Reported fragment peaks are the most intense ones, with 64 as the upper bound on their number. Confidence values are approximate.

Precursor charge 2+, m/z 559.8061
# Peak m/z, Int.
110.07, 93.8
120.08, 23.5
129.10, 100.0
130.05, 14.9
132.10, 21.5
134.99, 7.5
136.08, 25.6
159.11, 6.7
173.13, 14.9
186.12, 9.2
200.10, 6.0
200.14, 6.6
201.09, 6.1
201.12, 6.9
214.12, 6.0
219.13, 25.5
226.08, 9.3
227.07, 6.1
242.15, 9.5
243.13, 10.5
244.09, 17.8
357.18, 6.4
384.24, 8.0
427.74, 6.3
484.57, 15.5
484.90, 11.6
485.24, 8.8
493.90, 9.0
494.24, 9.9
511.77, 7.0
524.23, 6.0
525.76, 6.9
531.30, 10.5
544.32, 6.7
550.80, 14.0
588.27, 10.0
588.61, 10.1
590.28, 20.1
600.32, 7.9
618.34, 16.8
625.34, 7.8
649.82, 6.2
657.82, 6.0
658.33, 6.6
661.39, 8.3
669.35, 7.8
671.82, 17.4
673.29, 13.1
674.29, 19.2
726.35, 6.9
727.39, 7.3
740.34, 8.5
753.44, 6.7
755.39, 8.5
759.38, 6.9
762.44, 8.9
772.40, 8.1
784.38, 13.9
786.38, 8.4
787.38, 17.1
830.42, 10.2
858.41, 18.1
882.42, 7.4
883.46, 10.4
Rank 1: QDLTTKNVSI (0.99)
Modifications: none; Molecular formula: C47H83N13O18; Matched intensity: 17%; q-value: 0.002; Source protein: Proteasome subunit alpha type-1 (PSMA1, P25786); Residues: 203-212; Order not fixed by the main ion series: Q1-D2, T5-V8
Peak labels: 132.10 y(1); 201.12 y(2)-H2O; 219.13 y(2); 226.08 b(2)-H2O; 227.07 b(2)-NH3; 244.09 b(2); 357.18 b(3); 550.80 p-H2O++; 661.39 y(6); 762.44 y(7); 784.38 b(7)-NH3; 883.46 b(8)-NH3

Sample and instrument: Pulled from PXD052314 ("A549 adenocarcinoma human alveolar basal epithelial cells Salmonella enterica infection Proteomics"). Species listed for the study: Escherichia coli and Homo sapiens. Experimental condition: strain: A549; material: cells. Digestion: none; peptides measured without protease treatment. Note that the data were acquired on Orbitrap Exploris 480 with HCD fragmentation.